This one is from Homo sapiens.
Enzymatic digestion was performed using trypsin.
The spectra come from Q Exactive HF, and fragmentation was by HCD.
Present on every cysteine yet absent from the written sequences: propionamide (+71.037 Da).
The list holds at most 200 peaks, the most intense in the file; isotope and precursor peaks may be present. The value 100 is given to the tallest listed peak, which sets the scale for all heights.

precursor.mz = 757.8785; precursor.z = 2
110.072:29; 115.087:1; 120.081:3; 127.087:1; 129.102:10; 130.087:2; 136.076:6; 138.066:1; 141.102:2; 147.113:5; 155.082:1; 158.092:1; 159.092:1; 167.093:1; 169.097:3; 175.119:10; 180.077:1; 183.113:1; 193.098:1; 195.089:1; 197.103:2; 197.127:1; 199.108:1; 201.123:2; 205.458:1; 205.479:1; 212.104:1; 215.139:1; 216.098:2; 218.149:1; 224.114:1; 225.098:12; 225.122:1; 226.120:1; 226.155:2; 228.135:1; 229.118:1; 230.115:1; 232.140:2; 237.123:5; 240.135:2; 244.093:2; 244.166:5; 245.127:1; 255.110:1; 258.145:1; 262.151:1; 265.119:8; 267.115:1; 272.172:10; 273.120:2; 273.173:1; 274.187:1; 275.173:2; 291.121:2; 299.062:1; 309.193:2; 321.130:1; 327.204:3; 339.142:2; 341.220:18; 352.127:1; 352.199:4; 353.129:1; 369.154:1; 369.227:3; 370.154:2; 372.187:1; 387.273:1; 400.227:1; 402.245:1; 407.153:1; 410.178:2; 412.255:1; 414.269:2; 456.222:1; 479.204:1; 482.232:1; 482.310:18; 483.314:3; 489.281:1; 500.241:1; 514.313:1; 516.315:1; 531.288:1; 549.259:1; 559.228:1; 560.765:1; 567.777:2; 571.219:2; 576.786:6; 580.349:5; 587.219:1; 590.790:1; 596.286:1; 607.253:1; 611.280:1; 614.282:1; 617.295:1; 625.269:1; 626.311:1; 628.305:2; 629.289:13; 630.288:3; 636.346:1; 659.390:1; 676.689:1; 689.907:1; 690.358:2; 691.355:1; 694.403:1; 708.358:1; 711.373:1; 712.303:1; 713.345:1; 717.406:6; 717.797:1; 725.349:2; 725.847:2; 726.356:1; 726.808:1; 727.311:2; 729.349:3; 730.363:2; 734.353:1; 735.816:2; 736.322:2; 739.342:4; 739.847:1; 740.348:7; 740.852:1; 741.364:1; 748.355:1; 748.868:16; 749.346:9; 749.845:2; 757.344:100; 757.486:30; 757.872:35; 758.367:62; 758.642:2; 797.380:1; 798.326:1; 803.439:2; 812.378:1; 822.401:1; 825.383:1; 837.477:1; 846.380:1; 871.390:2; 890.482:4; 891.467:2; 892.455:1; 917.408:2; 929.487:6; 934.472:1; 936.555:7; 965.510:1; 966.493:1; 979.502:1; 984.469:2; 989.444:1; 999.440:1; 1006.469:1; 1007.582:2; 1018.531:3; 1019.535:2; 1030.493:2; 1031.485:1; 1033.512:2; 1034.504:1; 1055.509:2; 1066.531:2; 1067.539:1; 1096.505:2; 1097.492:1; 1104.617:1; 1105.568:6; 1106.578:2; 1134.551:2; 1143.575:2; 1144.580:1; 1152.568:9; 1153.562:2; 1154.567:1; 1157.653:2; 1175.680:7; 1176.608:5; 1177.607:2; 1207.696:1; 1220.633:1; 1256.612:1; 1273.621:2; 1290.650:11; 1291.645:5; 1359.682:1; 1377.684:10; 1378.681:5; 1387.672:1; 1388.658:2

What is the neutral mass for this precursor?
The expression (m/z − 1.00728) × 2 evaluates to 1513.742 Da.

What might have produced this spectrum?
HSNASQSLCEIVR
How sure: almost certain

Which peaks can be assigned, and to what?
m/z 110.072: imm. H
m/z 158.092: y1-NH3
m/z 175.119: y1
m/z 197.103: a2
m/z 225.098: b2
m/z 255.110: int(SNA-H2O)
m/z 273.120: int(SNA)
m/z 274.187: y2
m/z 321.130: b3-H2O
m/z 339.142: b3
m/z 387.273: y3
m/z 410.178: b4
m/z 479.204: b5-H2O
m/z 516.315: y4
m/z 607.253: b6-H2O
m/z 625.269: b6
m/z 690.358: y5
m/z 691.355: y5 13C
m/z 712.303: b7
m/z 748.868: parent-H2O 2+
m/z 757.872: parent 2+
m/z 758.367: parent 2+ 13C
m/z 803.439: y6
m/z 825.383: b8
m/z 890.482: y7
m/z 999.440: b9
m/z 1018.531: y8
m/z 1019.535: y8 13C
m/z 1105.568: y9
m/z 1106.578: y9 13C
m/z 1176.608: y10
m/z 1177.607: y10 13C
m/z 1273.621: y11-NH3
m/z 1290.650: y11
m/z 1291.645: y11 13C
m/z 1359.682: y12-H2O
m/z 1377.684: y12
m/z 1378.681: y12 13C

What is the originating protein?
Serine/threonine-protein phosphatase 6 regulatory subunit 3 (PPP6R3, Q5H9R7), residues 208 to 220.